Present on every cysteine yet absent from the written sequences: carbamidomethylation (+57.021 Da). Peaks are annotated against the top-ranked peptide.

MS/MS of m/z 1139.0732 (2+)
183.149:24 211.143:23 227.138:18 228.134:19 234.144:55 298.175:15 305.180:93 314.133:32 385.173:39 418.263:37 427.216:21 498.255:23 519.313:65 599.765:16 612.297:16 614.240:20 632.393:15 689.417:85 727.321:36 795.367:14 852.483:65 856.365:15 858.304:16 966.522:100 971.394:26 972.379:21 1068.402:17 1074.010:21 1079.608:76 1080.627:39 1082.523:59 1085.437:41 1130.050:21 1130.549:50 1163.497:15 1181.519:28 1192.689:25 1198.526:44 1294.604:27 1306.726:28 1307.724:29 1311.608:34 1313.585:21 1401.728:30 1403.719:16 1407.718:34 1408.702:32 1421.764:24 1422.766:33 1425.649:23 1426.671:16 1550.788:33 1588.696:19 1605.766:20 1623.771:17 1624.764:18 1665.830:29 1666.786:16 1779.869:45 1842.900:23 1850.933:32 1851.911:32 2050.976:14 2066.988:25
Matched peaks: 234.144 y2 +SK; 305.180 y3 +A; 418.263 y4 +I; 519.313 y5 +T; 632.393 y6 +L; 689.417 y7 +G; 852.483 y8 +Y; 966.522 y9 +N; 1079.608 y10 +L; 1192.689 y11 +L; 1306.726 y12 +N; 1421.764 y13 +D; 1550.788 y14 +E; 1665.830 y15 +D; 1779.869 y16 +N; 1850.933 y17 +A; 2066.988 y19 +SE; 1082.523 y20(2+) +P; 211.143 b2 +IP; 298.175 b3 +S; 427.216 b4 +E; 498.255 b5 +A; 612.297 b6 +N; 727.321 b7 +D; 856.365 b8 +E; 971.394 b9 +D; 1085.437 b10 +N; 1198.526 b11 +L; 1311.608 b12 +L; 1425.649 b13 +N; 1588.696 b14 +Y; 1074.010 y20-NH3(2+); 1068.402 b10-NH3; 183.149 a2; 1130.050 p-H2O(2+); 1130.549 p-NH3(2+); 228.134 internal NL; 314.133 internal PSE; 385.173 internal PSEA; 614.240 internal PSEAND; 1307.724 y12+i; 1422.766 y13+i
Best hit: IPSEANDEDNLLNYGLTIASK
Conf.: 90%
Runners-up: n/a
Modified residues: none
Elemental formula: C98H157N25O37
Monoisotopic mass: 2276.1172 Da
Bonds covered: 19 of 20

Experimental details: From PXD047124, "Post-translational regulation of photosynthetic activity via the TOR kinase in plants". Source organism: Nicotiana benthamiana. The study asks how TOR kinase regulates the chloroplast ppGpp synthase RSH3. Proteomic runs in Nicotiana benthamiana leaves test proximity labelling of proteins by TurboID-LST8 against a TurboID-YFP control (with or without co-expressed RSH3-GFP, 30 min or 2 h biotin). They also map phosphosites on immunoprecipitated RSH3 N-terminal region-GFP after TOR inhibition with AZD-8055 or a mock control. The sample: material: leaf; treatment: biotin labelling; extract: streptavidin enrichment of biotinylated proteins. For digestion, trypsin was used. The mass spectrometer used was Q Exactive, with HCD as the fragmentation method.